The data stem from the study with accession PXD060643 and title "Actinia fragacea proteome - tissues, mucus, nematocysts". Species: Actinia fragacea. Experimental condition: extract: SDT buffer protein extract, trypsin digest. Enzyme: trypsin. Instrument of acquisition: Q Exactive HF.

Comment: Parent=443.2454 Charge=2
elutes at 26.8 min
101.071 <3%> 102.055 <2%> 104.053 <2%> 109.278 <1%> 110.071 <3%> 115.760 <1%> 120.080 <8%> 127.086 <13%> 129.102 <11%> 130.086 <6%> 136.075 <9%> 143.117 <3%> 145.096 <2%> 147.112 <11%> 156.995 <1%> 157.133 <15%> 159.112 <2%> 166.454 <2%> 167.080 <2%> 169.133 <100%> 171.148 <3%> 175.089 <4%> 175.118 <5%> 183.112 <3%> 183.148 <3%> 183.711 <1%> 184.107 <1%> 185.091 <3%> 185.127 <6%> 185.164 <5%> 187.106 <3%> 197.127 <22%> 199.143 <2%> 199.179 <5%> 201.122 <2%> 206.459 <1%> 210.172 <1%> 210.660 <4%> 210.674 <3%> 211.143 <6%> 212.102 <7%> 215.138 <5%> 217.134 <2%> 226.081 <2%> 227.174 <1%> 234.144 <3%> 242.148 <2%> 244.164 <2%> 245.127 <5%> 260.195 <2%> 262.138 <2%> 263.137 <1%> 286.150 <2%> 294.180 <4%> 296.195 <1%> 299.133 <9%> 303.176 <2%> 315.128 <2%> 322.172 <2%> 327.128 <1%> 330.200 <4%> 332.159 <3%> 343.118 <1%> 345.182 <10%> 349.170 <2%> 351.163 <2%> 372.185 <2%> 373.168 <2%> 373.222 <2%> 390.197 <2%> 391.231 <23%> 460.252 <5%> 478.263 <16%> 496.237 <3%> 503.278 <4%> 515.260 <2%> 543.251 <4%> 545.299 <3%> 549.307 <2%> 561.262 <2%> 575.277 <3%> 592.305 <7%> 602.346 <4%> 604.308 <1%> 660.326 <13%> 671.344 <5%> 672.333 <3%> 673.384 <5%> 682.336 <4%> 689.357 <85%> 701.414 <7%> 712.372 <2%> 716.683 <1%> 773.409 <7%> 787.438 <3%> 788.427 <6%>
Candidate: PVPNSPFK 0.90
Elemental formula: C42H64N10O11
Matched intensity: 62%
Bond coverage: 7 of 7
Measured neutral mass: 884.476 Da
Peak assignments: 169.13 a2; 689.36 y6; 391.23 y3; 197.13 b2; 478.26 y4; 129.10 y1-H2O; 147.11 y1; 345.18 y6^2; 299.13 internal PNS; 120.08 Imm-F; 592.31 b6; 212.10 internal PN; 788.43 y7; 130.09 y1-NH3; 245.13 internal PF; 460.25 y4-H2O; 671.34 y6-H2O; 294.18 b3; 543.25 internal PNSPF; 672.33 y6-NH3; 575.28 b6-NH3; 332.16 internal SPF; 185.09 internal SP; 167.08 internal SP-H2O; 217.13 internal PF-CO; 373.22 y3-H2O; 184.11 internal PN-CO